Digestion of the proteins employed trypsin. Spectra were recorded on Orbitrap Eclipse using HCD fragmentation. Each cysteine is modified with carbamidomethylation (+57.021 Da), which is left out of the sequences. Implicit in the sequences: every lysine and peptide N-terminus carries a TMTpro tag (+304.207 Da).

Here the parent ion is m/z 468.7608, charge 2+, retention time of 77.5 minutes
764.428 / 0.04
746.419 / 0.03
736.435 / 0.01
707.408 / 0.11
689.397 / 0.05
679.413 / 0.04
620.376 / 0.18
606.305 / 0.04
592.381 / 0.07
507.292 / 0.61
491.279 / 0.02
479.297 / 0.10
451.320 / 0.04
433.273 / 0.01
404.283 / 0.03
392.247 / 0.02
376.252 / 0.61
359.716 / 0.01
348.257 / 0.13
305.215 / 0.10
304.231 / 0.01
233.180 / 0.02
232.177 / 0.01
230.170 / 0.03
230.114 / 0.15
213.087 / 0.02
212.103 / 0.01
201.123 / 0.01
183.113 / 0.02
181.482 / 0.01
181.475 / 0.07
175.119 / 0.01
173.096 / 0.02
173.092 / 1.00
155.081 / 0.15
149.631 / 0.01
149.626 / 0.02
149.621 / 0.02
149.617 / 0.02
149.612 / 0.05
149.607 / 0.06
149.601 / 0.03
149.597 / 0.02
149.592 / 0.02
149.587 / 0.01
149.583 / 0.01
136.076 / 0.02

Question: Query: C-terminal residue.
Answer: That is glycine (G).

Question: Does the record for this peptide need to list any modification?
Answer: No, nothing to report.

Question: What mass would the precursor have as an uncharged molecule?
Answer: Multiplying (m/z − 1.00728) by 2 gives a neutral mass of 935.507 Da.

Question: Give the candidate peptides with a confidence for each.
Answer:
1. AMLSGPG, 95%

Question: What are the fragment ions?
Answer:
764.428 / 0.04 [b5]
746.419 / 0.03 [b5-H2O]
736.435 / 0.01 [a5]
707.408 / 0.11 [b4]
689.397 / 0.05 [b4-H2O]
679.413 / 0.04 [a4]
620.376 / 0.18 [b3]
606.305 / 0.04 [unassigned]
592.381 / 0.07 [a3]
507.292 / 0.61 [b2]
491.279 / 0.02 [unassigned]
479.297 / 0.10 [a2]
451.320 / 0.04 [unassigned]
433.273 / 0.01 [unassigned]
404.283 / 0.03 [unassigned]
392.247 / 0.02 [unassigned]
376.252 / 0.61 [b1]
359.716 / 0.01 [unassigned]
348.257 / 0.13 [a1]
305.215 / 0.10 [whole tag]
304.231 / 0.01 [unassigned]
233.180 / 0.02 [unassigned]
232.177 / 0.01 [unassigned]
230.170 / 0.03 [unassigned]
230.114 / 0.15 [y3]
213.087 / 0.02 [unassigned]
212.103 / 0.01 [y3-H2O]
201.123 / 0.01 [int(LS)]
183.113 / 0.02 [int(LS-H2O)]
181.482 / 0.01 [unassigned]
181.475 / 0.07 [unassigned]
175.119 / 0.01 [unassigned]
173.096 / 0.02 [unassigned]
173.092 / 1.00 [y2]
155.081 / 0.15 [y2-H2O]
149.631 / 0.01 [unassigned]
149.626 / 0.02 [unassigned]
149.621 / 0.02 [unassigned]
149.617 / 0.02 [unassigned]
149.612 / 0.05 [unassigned]
149.607 / 0.06 [unassigned]
149.601 / 0.03 [unassigned]
149.597 / 0.02 [unassigned]
149.592 / 0.02 [unassigned]
149.587 / 0.01 [unassigned]
149.583 / 0.01 [unassigned]
136.076 / 0.02 [unassigned]

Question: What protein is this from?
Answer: Elongin-C (ELOC, Q15369, Homo sapiens), residues 44 to 50 (not unique: other genes encoding it, 1).